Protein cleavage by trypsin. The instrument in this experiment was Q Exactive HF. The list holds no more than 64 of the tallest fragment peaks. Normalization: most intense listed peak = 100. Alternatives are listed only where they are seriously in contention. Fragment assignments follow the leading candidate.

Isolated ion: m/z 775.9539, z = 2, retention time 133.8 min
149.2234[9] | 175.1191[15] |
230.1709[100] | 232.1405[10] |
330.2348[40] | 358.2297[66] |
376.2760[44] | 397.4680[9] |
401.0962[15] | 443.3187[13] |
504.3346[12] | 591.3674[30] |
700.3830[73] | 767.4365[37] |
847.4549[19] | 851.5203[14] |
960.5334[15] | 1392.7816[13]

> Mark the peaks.
376.2760 -> y(1)+ | 504.3346 -> y(2)+ | 591.3674 -> y(3)+ | 851.5203 -> y(5)+ | 358.2297 -> b(1)+ | 700.3830 -> b(4)+ | 847.4549 -> b(5)+ | 960.5334 -> b(6)+ | 330.2348 -> a(1)+ | 443.3187 -> a(2)+ | 767.4365 -> precursor-NH3++ | 230.1709 -> tag ion

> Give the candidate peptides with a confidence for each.
(tmt)-QINDFISQK(tmt), 0.99

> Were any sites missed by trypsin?
Zero.